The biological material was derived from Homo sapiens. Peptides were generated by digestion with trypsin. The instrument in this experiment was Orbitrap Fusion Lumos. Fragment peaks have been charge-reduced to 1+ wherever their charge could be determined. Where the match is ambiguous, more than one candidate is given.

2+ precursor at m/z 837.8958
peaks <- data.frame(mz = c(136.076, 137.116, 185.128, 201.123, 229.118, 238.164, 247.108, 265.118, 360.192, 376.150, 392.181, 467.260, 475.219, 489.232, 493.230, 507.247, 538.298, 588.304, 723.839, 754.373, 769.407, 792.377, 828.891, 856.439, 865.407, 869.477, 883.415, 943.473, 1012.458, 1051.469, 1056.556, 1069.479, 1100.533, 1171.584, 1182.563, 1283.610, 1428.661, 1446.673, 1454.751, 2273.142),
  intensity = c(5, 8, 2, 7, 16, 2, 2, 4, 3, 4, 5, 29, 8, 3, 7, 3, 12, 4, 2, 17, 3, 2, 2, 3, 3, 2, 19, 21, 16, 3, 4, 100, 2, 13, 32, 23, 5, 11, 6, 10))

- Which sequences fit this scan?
  VEYTLGEESEAPGQR[+10.0083] [near certain]

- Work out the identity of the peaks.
  1069.479	y10
1182.563	y11
467.260	y4
1283.610	y12
883.415	y8
754.373	y7
1012.458	y9
229.118	b2
538.298	y5
1446.673	y13
475.219	b4-H2O
493.230	b4
201.123	a2
136.076	immonium Y
1428.661	y13-H2O
392.181	b3
588.304	b5-H2O
265.118	YT internal
1051.469	y10-H2O
865.407	y8-H2O
507.247	EYTL internal
723.839	y13^2
185.128	y1
792.377	b7
828.891	prec-H2O^2
247.108	YT-H2O internal

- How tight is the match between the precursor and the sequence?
  Using the theoretical m/z of 837.8959, one obtains an error of -0.1 ppm.

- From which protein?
  Eukaryotic translation initiation factor 4 gamma 1 (EIF4G1, Q04637), residues 1422 to 1436.

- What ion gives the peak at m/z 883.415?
  At m/z 883.415: y8, corresponding to the last 8 residues (ESEAPGQR), charge 1+.